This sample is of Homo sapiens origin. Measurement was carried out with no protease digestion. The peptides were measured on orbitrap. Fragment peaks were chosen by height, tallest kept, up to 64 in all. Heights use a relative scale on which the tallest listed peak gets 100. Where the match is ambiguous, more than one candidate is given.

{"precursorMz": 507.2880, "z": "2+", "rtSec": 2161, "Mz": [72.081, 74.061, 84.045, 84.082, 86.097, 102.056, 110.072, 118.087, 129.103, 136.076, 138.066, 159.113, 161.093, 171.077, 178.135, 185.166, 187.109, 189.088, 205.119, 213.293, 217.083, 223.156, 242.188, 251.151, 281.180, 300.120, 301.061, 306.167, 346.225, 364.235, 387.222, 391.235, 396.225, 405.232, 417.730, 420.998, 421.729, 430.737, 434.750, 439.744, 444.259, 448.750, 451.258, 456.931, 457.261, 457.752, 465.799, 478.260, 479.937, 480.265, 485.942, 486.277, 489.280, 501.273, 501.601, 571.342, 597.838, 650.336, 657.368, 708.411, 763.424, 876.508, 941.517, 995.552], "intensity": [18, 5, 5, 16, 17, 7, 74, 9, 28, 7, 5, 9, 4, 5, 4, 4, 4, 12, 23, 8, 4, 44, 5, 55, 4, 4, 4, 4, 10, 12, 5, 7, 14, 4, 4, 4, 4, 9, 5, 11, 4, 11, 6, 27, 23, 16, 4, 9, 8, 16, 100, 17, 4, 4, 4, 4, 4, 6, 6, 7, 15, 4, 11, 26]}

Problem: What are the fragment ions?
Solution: 118.087 (y1+) | 205.119 (y2+) | 306.167 (y3+) | 650.336 (y6+) | 763.424 (y7+) | 876.508 (y8+) | 251.151 (b2+) | 364.235 (b3+) | 708.411 (b6+) | 405.232 (b7++) | 448.750 (b8++) | 187.109 (y2-H2O+) | 346.225 (b3-H2O+) | 281.180 (b5-H2O++) | 396.225 (b7-H2O++) | 439.744 (b8-H2O++) | 223.156 (a2+) | 161.093 (int(TS-CO)) | 171.077 (int(TS-H2O)) | 189.088 (int(TS)) | 217.083 (int(SE)) | 242.188 (int(LK)) | 72.081 (imm(V)) | 74.061 (imm(T)) | 84.045 (imm(E-H2O)) | 84.082 (imm(K-NH3)) | 86.097 (imm(L/I)) | 102.056 (imm(E)) | 110.072 (imm(H))

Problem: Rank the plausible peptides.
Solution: HLLKSETSV (0.99)

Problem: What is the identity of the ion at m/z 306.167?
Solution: m/z 306.167 is labelled y3+, which refers to the last 3 residues (TSV), charge 1+.

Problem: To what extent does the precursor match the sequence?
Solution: That is an error of +6.0 ppm, since the calculated m/z is 507.2849.

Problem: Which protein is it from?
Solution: UBX domain-containing protein 4 (UBXN4, Q92575), residues 113 to 121.